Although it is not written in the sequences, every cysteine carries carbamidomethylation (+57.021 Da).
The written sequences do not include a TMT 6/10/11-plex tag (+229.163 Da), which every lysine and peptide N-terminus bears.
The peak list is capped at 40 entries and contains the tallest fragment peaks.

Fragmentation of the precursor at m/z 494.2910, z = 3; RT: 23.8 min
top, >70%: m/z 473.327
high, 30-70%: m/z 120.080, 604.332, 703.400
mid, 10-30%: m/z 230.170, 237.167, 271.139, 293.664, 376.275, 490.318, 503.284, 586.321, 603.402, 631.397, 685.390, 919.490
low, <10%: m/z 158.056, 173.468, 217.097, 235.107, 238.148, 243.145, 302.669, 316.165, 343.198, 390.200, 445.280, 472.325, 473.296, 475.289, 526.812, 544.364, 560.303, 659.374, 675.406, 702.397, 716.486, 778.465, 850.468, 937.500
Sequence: CITVFSAPK (prob. 99%)
Modifications: only the fixed ones; Calculated monoisotopic mass: 1479.8525 Da; Precursor error: -0.9 ppm; Bonds covered: 8 of 8; Observed mass: 1479.851 Da
Interpreted peaks: {"473.327": "y2", "703.400": "b4", "604.332": "b3", "120.080": "F immonium", "376.275": "y1", "237.167": "y2++", "586.321": "b3-H2O", "919.490": "b6-H2O", "631.397": "y4", "503.284": "b2", "230.170": "intact tag", "685.390": "b4-H2O", "217.097": "internal FS-H2O", "850.468": "b5", "390.200": "b1", "544.364": "y3", "675.406": "a4", "937.500": "b6", "778.465": "y5", "475.289": "a2", "235.107": "internal FS"}

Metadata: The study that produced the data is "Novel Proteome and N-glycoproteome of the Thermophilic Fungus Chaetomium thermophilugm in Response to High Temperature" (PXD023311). The sample analysed here came from Thermochaetoides thermophila. Sample details: strain: CGMCC 3.17990; material: mycelium; medium: CCM medium; time: 3 days growth; temperature: 30, 50 and 55 °C mixed in one TMT set; fraction: 8. Digestion enzyme: trypsin. The instrument was Q Exactive Plus, and the fragmentation method was HCD.